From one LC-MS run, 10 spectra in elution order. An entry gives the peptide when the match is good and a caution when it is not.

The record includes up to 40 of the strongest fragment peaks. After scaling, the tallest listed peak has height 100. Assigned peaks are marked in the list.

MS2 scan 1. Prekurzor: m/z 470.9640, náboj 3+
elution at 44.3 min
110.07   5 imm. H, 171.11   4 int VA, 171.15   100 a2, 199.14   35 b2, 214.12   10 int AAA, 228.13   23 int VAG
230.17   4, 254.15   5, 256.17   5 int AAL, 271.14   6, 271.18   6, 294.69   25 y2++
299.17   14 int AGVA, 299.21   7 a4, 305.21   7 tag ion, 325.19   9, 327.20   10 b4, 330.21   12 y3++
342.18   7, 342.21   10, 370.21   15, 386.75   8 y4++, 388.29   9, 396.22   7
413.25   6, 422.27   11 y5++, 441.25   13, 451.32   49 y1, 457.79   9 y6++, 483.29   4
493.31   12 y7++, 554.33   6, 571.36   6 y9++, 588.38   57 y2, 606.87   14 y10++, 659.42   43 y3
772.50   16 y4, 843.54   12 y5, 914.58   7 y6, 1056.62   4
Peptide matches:
1. VVAGVAAALAHK[TMTpro]	firm, 99%
Formula: C58[13C]7H112N16[15N]2O16
Monoisotopic mass: 1409.8679 Da
Residues whose order the peaks leave open: none

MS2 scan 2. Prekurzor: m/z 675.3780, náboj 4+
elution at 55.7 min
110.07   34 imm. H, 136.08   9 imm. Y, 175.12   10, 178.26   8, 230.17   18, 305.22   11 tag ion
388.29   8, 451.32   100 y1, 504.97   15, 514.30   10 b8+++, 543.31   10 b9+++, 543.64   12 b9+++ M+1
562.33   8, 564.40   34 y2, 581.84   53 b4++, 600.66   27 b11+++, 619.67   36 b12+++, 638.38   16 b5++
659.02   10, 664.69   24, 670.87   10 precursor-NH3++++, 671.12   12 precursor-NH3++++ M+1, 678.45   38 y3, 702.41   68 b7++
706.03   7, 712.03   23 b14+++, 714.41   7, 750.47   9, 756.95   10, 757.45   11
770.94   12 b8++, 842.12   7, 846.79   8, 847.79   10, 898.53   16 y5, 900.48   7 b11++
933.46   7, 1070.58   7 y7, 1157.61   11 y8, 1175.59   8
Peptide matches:
1. [TMTpro]-FK[TMTpro]YDIAGHSGDGYNIK[TMTpro] with an M+1 precursor	firm, 99%
Formula: C105[13C]21H192N24[15N]6O34
Monoisotopic mass: 2696.4744 Da
Residues whose order the peaks leave open: F1-D4, A6-G7, G10-D11

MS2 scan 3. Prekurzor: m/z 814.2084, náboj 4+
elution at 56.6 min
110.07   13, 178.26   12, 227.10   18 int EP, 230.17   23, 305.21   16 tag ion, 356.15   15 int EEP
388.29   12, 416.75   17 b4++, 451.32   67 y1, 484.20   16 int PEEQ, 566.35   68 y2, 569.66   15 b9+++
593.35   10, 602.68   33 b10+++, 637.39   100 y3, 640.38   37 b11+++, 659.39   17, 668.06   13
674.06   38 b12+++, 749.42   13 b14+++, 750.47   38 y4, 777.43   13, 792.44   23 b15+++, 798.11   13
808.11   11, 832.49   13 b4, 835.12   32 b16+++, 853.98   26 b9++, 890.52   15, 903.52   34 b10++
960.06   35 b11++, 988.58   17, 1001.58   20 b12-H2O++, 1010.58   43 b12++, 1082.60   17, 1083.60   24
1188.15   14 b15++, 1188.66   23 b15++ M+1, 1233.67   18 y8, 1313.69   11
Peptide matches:
1. [TMTpro]-RLEEPEESK[TMTpro]VLTPEEQLADK[TMTpro] with an M+1 precursor	good, 95%
Formula: C124[13C]21H241N29[15N]6O47
Monoisotopic mass: 3251.8071 Da
Residues whose order the peaks leave open: R1-E4, P5-K9, P13-E14

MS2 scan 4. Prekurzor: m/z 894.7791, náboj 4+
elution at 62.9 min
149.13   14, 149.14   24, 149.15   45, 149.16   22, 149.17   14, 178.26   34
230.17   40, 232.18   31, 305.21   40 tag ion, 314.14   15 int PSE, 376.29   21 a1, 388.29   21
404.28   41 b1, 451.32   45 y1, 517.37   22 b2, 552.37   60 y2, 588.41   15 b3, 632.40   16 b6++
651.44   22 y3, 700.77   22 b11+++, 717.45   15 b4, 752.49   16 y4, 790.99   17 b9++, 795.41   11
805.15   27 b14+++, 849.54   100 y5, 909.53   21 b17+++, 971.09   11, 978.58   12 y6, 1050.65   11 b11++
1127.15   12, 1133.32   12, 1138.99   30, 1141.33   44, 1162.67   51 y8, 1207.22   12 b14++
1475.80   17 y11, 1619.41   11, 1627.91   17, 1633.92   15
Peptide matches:
1. [TMTpro]-VIAENK[TMTpro]FGLSK[TMTpro]PSEPSEPTVTK[TMTpro] with an M+1 precursor	firm, 99%
Formula: C137[13C]28H272N30[15N]8O47
Monoisotopic mass: 3574.0764 Da
Residues whose order the peaks leave open: N5-K6, F7-L9, S10-K11, P12-E14, P15-S16

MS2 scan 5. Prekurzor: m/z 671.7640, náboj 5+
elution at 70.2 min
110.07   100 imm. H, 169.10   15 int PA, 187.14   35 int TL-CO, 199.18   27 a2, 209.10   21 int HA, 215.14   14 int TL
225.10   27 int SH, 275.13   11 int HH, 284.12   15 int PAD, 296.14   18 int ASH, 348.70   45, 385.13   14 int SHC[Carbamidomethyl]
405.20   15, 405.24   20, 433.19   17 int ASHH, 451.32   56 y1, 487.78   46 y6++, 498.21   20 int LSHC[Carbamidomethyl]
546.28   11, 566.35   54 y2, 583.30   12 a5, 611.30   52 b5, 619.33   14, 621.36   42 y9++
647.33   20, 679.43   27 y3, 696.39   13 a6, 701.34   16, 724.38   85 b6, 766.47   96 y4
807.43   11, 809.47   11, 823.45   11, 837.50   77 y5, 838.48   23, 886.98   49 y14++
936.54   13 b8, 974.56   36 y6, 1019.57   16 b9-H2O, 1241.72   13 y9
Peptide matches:
1. LLSHC[Carbamidomethyl]LLVTLASHHPADFTPAVHASLDK[TMTpro]	good, 90%
Formula: C145[13C]7H241N39[15N]2O42S
Monoisotopic mass: 3353.7879 Da
Residues whose order the peaks leave open: L1-C5, L7-V8, T9-H14, P15-T19, P20-V22

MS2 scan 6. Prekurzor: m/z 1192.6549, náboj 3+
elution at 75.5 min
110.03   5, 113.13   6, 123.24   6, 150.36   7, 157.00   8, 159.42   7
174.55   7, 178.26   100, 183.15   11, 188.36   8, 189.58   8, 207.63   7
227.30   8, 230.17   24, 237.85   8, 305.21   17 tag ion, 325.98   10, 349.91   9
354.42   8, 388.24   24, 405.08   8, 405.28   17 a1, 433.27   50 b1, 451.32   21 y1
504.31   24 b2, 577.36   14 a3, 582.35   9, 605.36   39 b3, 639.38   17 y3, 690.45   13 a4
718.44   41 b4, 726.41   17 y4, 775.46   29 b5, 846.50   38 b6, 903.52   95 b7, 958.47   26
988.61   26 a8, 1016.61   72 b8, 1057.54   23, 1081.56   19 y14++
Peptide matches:
1. [TMTpro]-QATLGAGLPISTPC[Carbamidomethyl]TTVN[Deamidated]K[TMTpro]VC[Carbamidomethyl]ASGMK[TMTpro]	good, 85%
Formula: C135[13C]21H266N34[15N]6O47S3
Monoisotopic mass: 3574.9343 Da
Residues whose order the peaks leave open: P9-T12, P13-A22, G24-M25

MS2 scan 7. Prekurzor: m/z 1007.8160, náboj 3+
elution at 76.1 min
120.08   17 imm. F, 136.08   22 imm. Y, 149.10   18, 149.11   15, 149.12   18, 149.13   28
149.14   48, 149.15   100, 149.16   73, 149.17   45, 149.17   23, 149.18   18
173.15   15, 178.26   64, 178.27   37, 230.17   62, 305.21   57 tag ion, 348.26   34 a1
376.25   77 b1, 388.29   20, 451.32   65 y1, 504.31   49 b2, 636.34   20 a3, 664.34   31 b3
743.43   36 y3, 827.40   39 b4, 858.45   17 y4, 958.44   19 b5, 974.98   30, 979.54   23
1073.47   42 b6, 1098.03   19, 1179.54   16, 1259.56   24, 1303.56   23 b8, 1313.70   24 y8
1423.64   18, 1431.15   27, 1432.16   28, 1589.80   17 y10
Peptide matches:
1. [TMTpro]-AQC[Carbamidomethyl]YMDTEQFEEAVRDYEK[TMTpro] with an M+1 precursor	fair, 70%
2. [TMTpro]-AQC[Carbamidomethyl]YMDTEQ[Deamidated]FEEAVRDYEK[TMTpro]	speculative, 25%

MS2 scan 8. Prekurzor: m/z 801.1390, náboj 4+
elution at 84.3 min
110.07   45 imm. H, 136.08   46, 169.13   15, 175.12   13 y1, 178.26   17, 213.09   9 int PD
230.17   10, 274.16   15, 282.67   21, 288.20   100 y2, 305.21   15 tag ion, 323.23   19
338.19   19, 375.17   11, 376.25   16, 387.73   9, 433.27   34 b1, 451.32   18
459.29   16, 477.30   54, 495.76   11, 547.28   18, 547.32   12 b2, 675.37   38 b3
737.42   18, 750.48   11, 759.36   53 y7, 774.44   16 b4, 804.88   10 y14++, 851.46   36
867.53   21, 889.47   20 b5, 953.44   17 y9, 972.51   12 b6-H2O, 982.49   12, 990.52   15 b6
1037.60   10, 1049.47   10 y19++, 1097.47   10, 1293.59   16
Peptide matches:
1. [TMTpro]-QNQVDTLTDMAAHFEEIGHPDSGDIR with an M+1 precursor	firm, 99%
Formula: C129[13C]7H211N37[15N]2O48S
Monoisotopic mass: 3199.5165 Da
Residues whose order the peaks leave open: T8-A12, H13-I17, G18-H19, P20-D24

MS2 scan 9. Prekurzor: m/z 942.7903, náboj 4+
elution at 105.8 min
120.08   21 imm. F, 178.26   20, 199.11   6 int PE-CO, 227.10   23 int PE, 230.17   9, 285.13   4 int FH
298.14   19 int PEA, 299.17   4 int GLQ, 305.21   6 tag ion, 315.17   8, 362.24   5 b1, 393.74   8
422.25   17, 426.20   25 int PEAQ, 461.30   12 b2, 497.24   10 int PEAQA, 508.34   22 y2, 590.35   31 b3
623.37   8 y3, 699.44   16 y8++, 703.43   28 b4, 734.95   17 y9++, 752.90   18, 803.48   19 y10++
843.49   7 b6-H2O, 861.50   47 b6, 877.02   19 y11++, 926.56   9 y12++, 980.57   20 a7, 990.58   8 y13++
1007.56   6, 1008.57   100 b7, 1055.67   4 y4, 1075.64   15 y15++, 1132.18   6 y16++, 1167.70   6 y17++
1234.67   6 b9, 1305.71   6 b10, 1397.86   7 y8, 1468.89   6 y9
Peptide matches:
1. [TMTpro]-GVEITGFPEAQALGLQVFHAGTALK[TMTpro]DGK[TMTpro] with an M+1 precursor	firm, 99%
Formula: C153[13C]21H279N37[15N]6O48
Monoisotopic mass: 3766.1239 Da
Residues whose order the peaks leave open: T5-G6, P8-E9, G14-L15, G21-L24, G27-K28

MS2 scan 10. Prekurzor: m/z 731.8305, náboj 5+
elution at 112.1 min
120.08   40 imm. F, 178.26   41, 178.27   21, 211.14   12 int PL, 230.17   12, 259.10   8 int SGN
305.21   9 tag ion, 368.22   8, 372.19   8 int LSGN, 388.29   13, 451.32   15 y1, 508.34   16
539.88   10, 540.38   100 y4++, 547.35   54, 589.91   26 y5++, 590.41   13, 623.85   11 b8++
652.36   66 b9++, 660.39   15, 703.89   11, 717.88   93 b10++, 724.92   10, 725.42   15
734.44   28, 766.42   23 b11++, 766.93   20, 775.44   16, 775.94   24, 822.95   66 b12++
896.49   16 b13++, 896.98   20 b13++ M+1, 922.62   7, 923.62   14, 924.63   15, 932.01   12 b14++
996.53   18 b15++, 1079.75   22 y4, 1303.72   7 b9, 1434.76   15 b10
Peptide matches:
1. [TMTpro]-SRDIEVLEGMPLFAELSGNLVPVK[TMTpro]K[TMTpro] with an M+1 precursor	good, 85%
Formula: C147[13C]21H280N34[15N]6O46S
Monoisotopic mass: 3653.1048 Da
Residues whose order the peaks leave open: S1-E8, L16-L20, P22-K24

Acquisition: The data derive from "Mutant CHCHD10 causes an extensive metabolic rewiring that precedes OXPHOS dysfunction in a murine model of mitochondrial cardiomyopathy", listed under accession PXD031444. The biological material was derived from Mus musculus. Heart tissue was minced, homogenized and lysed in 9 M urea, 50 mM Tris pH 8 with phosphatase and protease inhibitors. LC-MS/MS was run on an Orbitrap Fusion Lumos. Sample details: material: heart. The peptides result from digestion with trypsin. Tandem mass spectra were obtained on Orbitrap Fusion Lumos by means of HCD fragmentation.